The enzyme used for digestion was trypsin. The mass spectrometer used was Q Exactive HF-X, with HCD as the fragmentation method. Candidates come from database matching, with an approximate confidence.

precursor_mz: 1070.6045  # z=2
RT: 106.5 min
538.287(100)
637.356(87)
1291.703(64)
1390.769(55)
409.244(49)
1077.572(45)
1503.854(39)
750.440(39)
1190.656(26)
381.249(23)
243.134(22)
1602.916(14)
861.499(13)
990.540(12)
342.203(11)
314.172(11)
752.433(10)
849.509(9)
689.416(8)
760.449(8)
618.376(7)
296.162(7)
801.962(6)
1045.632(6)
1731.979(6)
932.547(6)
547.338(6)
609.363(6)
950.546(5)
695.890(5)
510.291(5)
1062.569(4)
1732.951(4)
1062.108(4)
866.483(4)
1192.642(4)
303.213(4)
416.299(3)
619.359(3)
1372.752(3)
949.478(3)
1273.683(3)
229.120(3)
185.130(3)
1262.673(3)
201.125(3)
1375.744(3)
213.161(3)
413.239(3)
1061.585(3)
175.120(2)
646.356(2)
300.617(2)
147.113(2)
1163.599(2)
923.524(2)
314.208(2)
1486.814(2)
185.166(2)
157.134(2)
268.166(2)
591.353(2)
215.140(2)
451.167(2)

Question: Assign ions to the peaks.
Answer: 147.113 y1 +K, 303.213 y2 +R, 416.299 y3 +L, 547.338 y4 +M, 618.376 y5 +A, 689.416 y6 +A, 760.449 y7 +A, 861.499 y8 +T, 990.540 y9 +E, 1077.572 y10 +S, 1190.656 y11 +L, 1291.703 y12 +T, 646.356 y12++, 1390.769 y13 +V, 695.890 y13++, 1503.854 y14 +I, 752.433 y14++, 1602.916 y15 +V, 801.962 y15++, 1731.979 y16 +E, 866.483 y16++, 296.162 b3 +(-17.03)-QLA, 409.244 b4 +L, 538.287 b5 +E, 637.356 b6 +V, 750.440 b7 +I, 849.509 b8 +V, 1273.683 y12-H2O, 1372.752 y13-H2O, 932.547 b9-H2O, 1045.632 b10-H2O, 268.166 a3, 381.249 a4, 510.291 a5, 609.363 a6, 157.134 internal LA-CO, 185.130 internal LA, 185.166 internal VI-CO, 201.125 internal VT, 213.161 internal VI, 215.140 internal TL, 229.120 internal EV, 243.134 internal LE, 314.172 internal ALE, 314.208 internal IVT, 342.203 internal LEV, 413.239 internal ALEV

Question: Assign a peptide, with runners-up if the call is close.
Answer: (-17.03)-QLALEVIVTLSETAAAMLRK
Estimated confidence: confident

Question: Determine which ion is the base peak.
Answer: Peak at m/z 538.287, assigned b5: the first 5 residues (QLALE), charge 1+.

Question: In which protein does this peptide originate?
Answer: Importin-5 (IPO5, O00410), residues 277 to 296.